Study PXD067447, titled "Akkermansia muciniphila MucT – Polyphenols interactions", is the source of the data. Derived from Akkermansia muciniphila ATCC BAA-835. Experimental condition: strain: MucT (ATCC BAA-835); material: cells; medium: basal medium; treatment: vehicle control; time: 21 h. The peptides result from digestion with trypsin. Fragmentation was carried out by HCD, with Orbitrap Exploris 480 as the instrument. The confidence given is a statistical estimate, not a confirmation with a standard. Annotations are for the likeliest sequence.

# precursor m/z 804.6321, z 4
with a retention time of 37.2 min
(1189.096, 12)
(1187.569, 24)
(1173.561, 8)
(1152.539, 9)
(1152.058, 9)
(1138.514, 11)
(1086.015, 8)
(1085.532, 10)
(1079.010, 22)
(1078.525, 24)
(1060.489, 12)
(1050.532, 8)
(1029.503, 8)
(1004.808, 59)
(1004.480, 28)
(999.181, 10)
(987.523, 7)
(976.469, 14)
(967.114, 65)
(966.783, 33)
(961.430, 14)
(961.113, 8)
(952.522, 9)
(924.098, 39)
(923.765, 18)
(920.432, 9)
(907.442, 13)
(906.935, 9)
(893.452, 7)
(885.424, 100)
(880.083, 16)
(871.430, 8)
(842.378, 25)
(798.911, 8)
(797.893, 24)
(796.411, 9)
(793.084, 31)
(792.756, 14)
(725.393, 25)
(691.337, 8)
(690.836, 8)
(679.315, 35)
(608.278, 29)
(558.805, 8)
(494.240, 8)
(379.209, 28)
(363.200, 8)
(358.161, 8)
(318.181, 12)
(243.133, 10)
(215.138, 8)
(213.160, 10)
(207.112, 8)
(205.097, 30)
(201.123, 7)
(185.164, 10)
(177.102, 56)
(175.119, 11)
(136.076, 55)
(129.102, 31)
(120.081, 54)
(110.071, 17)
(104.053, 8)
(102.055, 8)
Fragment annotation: 967.114 y24^3+ 13C, 1004.808 y25^3+ 13C, 177.102 a2, 136.076 imm(Y), 120.081 imm(F), 924.098 y23^3+ 13C, 679.315 y6, 966.783 y24^3+, 205.097 b2, 608.278 y5, 379.209 y3, 1004.480 y25^3+, 842.378 y7, 1078.525 b18^2+, 1187.569 b20^2+, 923.765 y23^3+, 1060.489 y9, 318.181 b3, 175.119 y1, 243.133 internal LE, 1152.058 b19^2+, 796.411 internal PEWNRL, 494.240 y4, 102.055 imm(E), 358.161 internal LED, 215.138 internal LE-CO
Interpretation: GFLEDPEWNRLQQRGDVDFAYANDFGR
Chance of being right: 90%
Mods: none | Molecular formula: C143H203N41O45 | Monoisotopic mass: 3214.4857 Da | Mass error: +4.2 ppm | Bond coverage: 11 of 26 | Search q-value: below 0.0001 | Species: Akkermansia muciniphila | Observed mass: 3214.499 Da